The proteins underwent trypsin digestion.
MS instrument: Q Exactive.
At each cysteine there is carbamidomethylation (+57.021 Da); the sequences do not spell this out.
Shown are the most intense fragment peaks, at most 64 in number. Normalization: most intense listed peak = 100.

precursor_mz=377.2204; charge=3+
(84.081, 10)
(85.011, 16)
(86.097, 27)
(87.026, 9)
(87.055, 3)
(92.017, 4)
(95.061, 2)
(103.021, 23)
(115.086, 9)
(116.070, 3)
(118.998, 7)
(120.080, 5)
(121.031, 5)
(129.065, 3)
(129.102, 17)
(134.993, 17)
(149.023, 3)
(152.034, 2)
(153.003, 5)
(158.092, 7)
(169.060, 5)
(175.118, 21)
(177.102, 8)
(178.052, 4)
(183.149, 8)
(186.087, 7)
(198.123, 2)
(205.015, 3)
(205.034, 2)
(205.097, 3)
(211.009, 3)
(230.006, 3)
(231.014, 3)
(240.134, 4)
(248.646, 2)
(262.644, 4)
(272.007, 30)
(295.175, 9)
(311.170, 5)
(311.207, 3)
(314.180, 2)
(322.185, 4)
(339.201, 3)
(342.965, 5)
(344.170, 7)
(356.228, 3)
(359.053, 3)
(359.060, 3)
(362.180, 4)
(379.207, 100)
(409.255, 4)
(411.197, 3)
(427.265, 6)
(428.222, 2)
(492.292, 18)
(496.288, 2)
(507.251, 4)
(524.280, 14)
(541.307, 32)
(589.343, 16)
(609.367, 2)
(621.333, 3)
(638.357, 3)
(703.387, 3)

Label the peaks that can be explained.
379.207 -> y3, 541.307 -> b5, 86.097 -> L/I immonium, 175.118 -> y1, 492.292 -> y4, 589.343 -> y5, 524.280 -> b5-NH3, 84.081 -> K-NH3 immonium, 295.175 -> y5++, 177.102 -> int GF-CO, 158.092 -> a2, 186.087 -> b2, 427.265 -> b4, 169.060 -> b2-NH3, 120.080 -> F immonium, 311.170 -> b6-NH3++, 322.185 -> y2, 362.180 -> y3-NH3, 409.255 -> b4-H2O, 262.644 -> b5-NH3++, 703.387 -> y6, 205.097 -> int GF, 87.055 -> N immonium, 356.228 -> int KIN, 621.333 -> b6-NH3, 638.357 -> b6, 314.180 -> b3

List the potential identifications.
GQKINPLGFR
Estimated confidence: fairly high, 85%
Competing matches: GQKINPIGFR [very low, 10%]
The sequence fits with Ile and with Leu.

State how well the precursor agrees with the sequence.
The expected m/z is 377.2207, making the error -0.9 ppm.